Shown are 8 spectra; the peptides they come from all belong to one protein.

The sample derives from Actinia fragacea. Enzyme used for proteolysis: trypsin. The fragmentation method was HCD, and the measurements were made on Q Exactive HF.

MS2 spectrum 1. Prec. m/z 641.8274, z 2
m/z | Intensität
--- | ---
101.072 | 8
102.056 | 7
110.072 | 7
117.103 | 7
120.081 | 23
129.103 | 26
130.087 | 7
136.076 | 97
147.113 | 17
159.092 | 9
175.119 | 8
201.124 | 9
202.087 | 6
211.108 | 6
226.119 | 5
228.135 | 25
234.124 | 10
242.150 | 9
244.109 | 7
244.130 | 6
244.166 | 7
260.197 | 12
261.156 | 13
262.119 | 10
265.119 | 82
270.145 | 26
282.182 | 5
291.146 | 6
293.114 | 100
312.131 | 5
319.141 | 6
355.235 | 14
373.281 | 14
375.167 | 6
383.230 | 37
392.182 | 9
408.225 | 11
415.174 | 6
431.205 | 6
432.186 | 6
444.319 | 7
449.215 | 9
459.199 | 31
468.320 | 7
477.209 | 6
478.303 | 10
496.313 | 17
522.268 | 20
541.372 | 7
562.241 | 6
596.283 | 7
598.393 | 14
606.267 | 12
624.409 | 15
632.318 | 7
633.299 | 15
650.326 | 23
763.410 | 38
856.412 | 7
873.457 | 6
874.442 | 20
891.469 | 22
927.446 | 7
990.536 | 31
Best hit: YEVQIQNFNK
Confidence: secure, 99%
Other candidates: n/a
Marked peaks: 101.072 immonium Q; 102.056 immonium E; 120.081 immonium F; 129.103 y1-H2O; 130.087 y1-NH3; 136.076 immonium Y; 147.113 y1; 228.135 internal VQ; 234.124 internal NF-CO; 242.150 internal QI; 244.130 y2-NH3; 261.156 y2; 262.119 internal NF; 265.119 a2; 293.114 b2; 392.182 b3; 408.225 y3; 522.268 y4; 650.326 y5; 763.410 y6; 874.442 y7-NH3; 891.469 y7; 990.536 y8

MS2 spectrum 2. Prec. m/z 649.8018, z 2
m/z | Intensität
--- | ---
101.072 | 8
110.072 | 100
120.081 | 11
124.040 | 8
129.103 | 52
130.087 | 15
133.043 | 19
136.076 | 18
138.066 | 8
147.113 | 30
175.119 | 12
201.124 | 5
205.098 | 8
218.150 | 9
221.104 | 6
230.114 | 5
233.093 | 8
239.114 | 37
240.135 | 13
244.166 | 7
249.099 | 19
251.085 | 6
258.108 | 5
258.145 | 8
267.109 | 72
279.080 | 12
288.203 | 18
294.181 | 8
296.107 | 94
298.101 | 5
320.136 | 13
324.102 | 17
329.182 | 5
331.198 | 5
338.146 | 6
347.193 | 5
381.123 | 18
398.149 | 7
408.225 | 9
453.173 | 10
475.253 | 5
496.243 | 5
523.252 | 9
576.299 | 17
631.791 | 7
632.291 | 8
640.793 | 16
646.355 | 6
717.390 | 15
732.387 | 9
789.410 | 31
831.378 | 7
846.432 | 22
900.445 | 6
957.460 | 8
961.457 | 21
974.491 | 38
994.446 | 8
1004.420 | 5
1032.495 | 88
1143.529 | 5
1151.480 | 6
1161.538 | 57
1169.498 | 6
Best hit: HEADEATQELR
Confidence: secure, 99%
Other candidates: n/a
Marked peaks: 101.072 immonium Q; 110.072 immonium H; 175.119 y1; 230.114 internal TQ; 239.114 a2; 249.099 b2-H2O; 258.108 internal QE; 267.109 b2; 288.203 y2; 320.136 b3-H2O; 338.146 b3; 453.173 b4; 640.793 prec-H2O²⁺; 646.355 y5; 717.390 y6; 846.432 y7; 961.457 y8; 1032.495 y9; 1143.529 y10-H2O; 1161.538 y10

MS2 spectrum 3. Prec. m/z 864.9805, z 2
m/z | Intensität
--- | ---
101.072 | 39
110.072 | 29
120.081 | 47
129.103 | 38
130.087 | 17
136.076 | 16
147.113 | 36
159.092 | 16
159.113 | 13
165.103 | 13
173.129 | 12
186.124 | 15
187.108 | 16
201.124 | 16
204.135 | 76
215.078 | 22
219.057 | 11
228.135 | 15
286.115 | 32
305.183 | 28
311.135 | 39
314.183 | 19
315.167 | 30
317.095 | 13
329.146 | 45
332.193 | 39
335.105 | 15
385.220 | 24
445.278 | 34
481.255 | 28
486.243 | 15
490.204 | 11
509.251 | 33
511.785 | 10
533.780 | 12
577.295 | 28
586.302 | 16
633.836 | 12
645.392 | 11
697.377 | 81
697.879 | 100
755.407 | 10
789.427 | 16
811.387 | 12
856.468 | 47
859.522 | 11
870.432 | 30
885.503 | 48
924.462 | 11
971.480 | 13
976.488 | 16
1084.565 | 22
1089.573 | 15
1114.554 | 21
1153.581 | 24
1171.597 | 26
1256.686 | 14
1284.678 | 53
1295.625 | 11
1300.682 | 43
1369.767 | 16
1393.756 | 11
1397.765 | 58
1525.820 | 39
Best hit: RIDELQDTLSLLQGK
Confidence: secure, 98%
Other candidates: n/a
Marked peaks: 101.072 immonium Q; 129.103 y1-H2O; 130.087 y1-NH3; 147.113 y1; 173.129 internal LS-CO; 186.124 y2-H2O; 187.108 y2-NH3; 201.124 internal LS; 204.135 y2; 314.183 y3-H2O; 315.167 y3-NH3; 332.193 y3; 385.220 b3; 445.278 y4; 486.243 b8²⁺; 533.780 b9-H2O²⁺; 577.295 b10-H2O²⁺; 586.302 b10²⁺; 633.836 b11-H2O²⁺; 645.392 y6; 755.407 b6; 856.468 prec-NH3²⁺; 859.522 y8; 870.432 b7; 971.480 b8; 1084.565 b9; 1153.581 b10-H2O; 1171.597 b10; 1256.686 a11; 1284.678 b11; 1369.767 a12; 1397.765 b12; 1525.820 b13

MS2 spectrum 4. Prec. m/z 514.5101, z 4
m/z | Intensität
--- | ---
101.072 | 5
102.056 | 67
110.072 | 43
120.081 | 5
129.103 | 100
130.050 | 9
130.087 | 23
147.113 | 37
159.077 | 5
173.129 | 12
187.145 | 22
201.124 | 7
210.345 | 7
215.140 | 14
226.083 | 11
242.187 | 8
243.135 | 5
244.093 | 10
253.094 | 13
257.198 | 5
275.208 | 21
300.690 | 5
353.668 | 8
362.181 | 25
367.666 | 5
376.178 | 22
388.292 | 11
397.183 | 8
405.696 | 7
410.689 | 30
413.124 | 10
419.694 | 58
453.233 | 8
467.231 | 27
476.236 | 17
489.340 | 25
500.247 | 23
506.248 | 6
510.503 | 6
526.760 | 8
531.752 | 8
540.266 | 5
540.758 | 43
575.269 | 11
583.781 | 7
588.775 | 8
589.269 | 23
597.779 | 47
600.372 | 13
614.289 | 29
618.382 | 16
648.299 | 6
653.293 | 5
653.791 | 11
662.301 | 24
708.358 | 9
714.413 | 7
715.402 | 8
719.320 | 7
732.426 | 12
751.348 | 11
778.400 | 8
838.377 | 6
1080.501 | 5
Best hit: LRDDNHSLENENETLKK
Confidence: secure, 99%
Other candidates: n/a
Marked peaks: 102.056 immonium E; 110.072 immonium H; 129.103 y1-H2O; 130.087 y1-NH3; 147.113 y1; 173.129 internal SL-CO; 187.145 internal TL-CO; 201.124 internal SL; 215.140 internal TL; 226.083 internal EN-H2O; 242.187 internal LK; 243.135 internal LE; 244.093 internal EN; 257.198 y2-H2O; 275.208 y2; 300.690 y5-H2O²⁺; 367.666 b6-NH3²⁺; 376.178 b6²⁺; 388.292 y3; 410.689 b7-H2O²⁺; 419.694 b7²⁺; 467.231 b8-H2O²⁺; 476.236 b8²⁺; 489.340 y4; 500.247 b4; 531.752 b9-H2O²⁺; 540.758 b9²⁺; 588.775 b10-H2O²⁺; 589.269 b10-NH3²⁺; 597.779 b10²⁺; 600.372 y5-H2O; 614.289 b5; 618.382 y5; 653.293 b11-H2O²⁺; 653.791 b11-NH3²⁺; 662.301 b11²⁺; 714.413 y6-H2O; 715.402 y6-NH3; 719.320 b12²⁺; 732.426 y6; 751.348 b6; 838.377 b7; 1080.501 b9

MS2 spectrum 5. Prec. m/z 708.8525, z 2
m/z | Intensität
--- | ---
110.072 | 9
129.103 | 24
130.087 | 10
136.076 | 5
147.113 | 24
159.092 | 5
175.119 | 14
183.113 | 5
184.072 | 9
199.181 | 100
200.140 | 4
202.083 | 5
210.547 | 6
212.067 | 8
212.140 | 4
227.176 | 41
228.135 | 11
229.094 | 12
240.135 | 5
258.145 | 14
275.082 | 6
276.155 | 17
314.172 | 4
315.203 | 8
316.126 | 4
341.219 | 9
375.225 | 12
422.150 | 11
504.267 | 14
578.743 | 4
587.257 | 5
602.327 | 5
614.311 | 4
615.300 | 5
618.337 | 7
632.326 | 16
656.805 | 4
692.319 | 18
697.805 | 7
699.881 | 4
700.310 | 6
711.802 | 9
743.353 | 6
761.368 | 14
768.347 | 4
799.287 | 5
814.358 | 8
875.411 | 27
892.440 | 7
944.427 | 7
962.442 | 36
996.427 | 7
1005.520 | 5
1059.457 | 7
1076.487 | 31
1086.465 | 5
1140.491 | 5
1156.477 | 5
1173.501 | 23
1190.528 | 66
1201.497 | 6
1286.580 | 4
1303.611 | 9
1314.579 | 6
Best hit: ILNNSNEQEVEK
Confidence: secure, 99%
Other candidates: n/a
Marked peaks: 129.103 y1-H2O; 130.087 y1-NH3; 147.113 y1; 184.072 internal NS-H2O; 199.181 a2; 200.140 internal LN-CO; 202.083 internal NS; 227.176 b2; 228.135 internal LN; 229.094 internal NN; 258.145 y2-H2O; 276.155 y2; 316.126 internal NNS; 341.219 b3; 375.225 y3; 504.267 y4; 587.257 y10-NH3²⁺; 614.311 y5-H2O; 615.300 y5-NH3; 632.326 y5; 743.353 y6-H2O; 761.368 y6; 768.347 b7-NH3; 875.411 y7; 944.427 y8-H2O; 962.442 y8; 1059.457 y9-NH3; 1076.487 y9; 1173.501 y10-NH3; 1190.528 y10; 1286.580 y11-NH3; 1303.611 y11

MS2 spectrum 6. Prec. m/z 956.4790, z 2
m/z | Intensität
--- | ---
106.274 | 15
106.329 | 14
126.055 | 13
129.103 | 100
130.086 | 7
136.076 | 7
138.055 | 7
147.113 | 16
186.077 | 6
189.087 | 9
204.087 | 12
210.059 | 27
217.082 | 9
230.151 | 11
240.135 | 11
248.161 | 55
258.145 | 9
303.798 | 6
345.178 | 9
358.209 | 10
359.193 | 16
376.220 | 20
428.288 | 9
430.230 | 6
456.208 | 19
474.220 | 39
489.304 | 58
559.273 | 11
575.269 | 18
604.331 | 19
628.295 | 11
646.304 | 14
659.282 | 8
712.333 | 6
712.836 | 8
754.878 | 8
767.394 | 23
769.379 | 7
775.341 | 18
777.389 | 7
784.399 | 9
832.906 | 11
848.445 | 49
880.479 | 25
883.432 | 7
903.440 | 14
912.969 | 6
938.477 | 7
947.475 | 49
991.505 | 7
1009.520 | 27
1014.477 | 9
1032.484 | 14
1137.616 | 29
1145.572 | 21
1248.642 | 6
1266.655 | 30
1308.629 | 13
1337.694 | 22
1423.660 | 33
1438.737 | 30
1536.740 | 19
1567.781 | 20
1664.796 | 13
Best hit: SEKETAEKELYDLQTK
Confidence: secure, 99%
Other candidates: n/a
Marked peaks: 129.103 y1-H2O; 130.086 y1-NH3; 136.076 immonium Y; 147.113 y1; 189.087 a2; 217.082 b2; 230.151 y2-H2O; 240.135 internal EK-H2O; 248.161 y2; 258.145 internal EK; 345.178 b3; 358.209 y3-H2O; 359.193 y3-NH3; 376.220 y3; 430.230 internal KETA; 456.208 b4-H2O; 474.220 b4; 489.304 y4; 575.269 b5; 604.331 y5; 628.295 b6-H2O; 646.304 b6; 712.333 b12²⁺; 712.836 b12²⁺ iso1; 767.394 y6; 775.341 b7; 784.399 y13²⁺; 832.906 b14²⁺; 848.445 y14²⁺; 880.479 y7; 883.432 b15²⁺; 903.440 b8; 912.969 y15²⁺; 947.475 prec-H2O²⁺; 991.505 y8-H2O; 1009.520 y8; 1014.477 b9-H2O; 1032.484 b9; 1137.616 y9; 1145.572 b10; 1248.642 y10-H2O; 1266.655 y10; 1308.629 b11; 1337.694 y11; 1423.660 b12; 1438.737 y12; 1536.740 b13; 1567.781 y13; 1664.796 b14

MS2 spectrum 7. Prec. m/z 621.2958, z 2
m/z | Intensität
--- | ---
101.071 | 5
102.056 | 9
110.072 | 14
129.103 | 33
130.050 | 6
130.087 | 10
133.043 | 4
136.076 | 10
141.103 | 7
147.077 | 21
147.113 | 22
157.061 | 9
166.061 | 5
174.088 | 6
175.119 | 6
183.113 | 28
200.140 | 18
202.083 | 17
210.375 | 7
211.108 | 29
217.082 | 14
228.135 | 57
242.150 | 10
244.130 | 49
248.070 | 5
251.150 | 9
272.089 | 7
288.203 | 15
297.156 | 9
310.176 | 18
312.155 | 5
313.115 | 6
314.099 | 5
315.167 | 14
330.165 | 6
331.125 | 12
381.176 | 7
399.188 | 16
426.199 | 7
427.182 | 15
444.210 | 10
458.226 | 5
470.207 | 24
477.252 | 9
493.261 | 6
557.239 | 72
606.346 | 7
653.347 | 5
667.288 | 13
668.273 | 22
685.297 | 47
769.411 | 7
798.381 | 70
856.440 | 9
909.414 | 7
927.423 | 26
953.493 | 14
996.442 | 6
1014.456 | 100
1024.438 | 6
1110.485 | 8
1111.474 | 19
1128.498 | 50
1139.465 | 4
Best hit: INSELQSC[Carbamidomethyl]YK
Confidence: secure, 99%
Other candidates: n/a
Marked peaks: 101.071 immonium Q; 102.056 immonium E; 129.103 y1-H2O; 130.087 y1-NH3; 133.043 immonium C(cam); 136.076 immonium Y; 147.113 y1; 174.088 internal NS-CO; 200.140 a2; 202.083 internal NS; 211.108 b2-NH3; 217.082 internal SE; 228.135 b2; 242.150 internal LQ; 248.070 internal SC[Carbamidomethyl]; 297.156 b3-H2O; 310.176 y2; 312.155 internal SEL-H2O; 313.115 internal NSE-H2O; 315.167 b3; 330.165 internal SEL; 331.125 internal NSE; 426.199 b4-H2O; 427.182 b4-NH3; 444.210 b4; 458.226 internal SELQ; 470.207 y3; 557.239 y4; 667.288 y5-H2O; 668.273 y5-NH3; 685.297 y5; 798.381 y6; 909.414 y7-H2O; 927.423 y7; 996.442 y8-H2O; 1014.456 y8; 1110.485 y9-H2O; 1111.474 y9-NH3; 1128.498 y9

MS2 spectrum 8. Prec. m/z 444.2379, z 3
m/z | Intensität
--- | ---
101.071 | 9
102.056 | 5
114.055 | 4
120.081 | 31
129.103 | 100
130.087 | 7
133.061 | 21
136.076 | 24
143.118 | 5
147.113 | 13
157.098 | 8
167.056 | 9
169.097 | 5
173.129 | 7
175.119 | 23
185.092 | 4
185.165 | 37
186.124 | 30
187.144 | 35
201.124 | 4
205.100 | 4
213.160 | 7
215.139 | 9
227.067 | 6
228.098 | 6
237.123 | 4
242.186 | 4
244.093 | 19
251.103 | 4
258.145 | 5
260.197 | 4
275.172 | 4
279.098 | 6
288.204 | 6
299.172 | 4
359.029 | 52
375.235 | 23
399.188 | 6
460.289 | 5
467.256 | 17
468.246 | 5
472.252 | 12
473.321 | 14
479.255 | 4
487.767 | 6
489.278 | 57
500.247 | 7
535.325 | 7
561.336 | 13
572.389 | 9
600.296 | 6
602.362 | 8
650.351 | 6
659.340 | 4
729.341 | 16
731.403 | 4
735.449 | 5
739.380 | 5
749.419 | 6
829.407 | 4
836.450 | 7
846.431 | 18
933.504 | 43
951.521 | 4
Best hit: DQLKDEINSIR
Confidence: secure, 99%
Other candidates: n/a
Marked peaks: 101.071 immonium Q; 102.056 immonium E; 175.119 y1; 227.067 b2-NH3; 244.093 b2; 288.204 y2; 375.235 y3; 467.256 b4-H2O; 468.246 b4-NH3; 472.252 y4-NH3; 479.255 y8-NH3²⁺; 487.767 y8²⁺; 489.278 y4; 600.296 b5; 602.362 y5; 729.341 b6; 731.403 y6; 829.407 y7-NH3; 846.431 y7

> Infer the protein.
Major antigen-like (LOC116302482, A0A6P8ILJ0, Actinia tenebrosa).